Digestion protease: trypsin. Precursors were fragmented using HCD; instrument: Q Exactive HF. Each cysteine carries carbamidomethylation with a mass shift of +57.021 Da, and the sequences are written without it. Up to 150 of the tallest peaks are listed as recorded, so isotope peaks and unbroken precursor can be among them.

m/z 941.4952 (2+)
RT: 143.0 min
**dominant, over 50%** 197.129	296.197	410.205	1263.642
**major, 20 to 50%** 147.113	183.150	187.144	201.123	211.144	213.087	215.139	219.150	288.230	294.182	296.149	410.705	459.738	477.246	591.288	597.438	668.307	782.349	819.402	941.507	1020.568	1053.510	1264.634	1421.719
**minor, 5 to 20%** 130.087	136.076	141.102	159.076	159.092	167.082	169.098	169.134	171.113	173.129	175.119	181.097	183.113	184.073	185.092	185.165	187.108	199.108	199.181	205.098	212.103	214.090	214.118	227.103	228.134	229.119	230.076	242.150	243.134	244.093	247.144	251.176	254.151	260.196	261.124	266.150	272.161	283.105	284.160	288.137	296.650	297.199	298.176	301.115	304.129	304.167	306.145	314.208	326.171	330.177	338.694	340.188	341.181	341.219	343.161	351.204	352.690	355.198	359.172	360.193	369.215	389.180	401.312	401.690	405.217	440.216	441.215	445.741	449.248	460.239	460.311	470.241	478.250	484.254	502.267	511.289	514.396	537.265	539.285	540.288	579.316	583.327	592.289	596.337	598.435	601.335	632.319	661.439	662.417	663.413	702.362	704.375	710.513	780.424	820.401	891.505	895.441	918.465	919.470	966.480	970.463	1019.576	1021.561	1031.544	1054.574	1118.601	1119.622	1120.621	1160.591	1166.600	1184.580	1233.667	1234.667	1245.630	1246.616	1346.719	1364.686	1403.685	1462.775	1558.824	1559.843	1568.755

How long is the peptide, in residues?
17 residues.

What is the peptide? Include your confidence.
1) LTVFGTPLSALNMNEFK, 99%

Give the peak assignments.
130.087 is y1-NH3; 147.113 is y1; 187.144 is a2; 197.129 is b2-H2O; 215.139 is b2; 254.151 is int LSA-H2O; 272.161 is int LSA; 288.137 is int FGT-H2O; 294.182 is y2; 296.197 is b3-H2O; 297.199 is b3-H2O M+1; 298.176 is int PLS; 304.167 is int VFG; 306.145 is int FGT; 314.208 is b3; 369.215 is int GTPL; 405.217 is y3-H2O; 537.265 is y4; 596.337 is int PLSALN; 601.335 is b6-H2O; 632.319 is y11 2+; 668.307 is y5; 702.362 is y13-H2O 2+; 782.349 is y6; 895.441 is y7; 966.480 is y8; 1053.510 is y9; 1166.600 is y10; 1245.630 is y11-H2O; 1246.616 is y11-NH3; 1263.642 is y11; 1264.634 is y11 M+1; 1364.686 is y12; 1403.685 is y13-H2O; 1421.719 is y13; 1568.755 is y14

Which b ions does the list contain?
b2 and b3.

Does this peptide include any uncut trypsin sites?
Zero missed sites.

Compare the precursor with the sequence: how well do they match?
Calculation gives m/z 941.4926, hence an error of +2.8 ppm.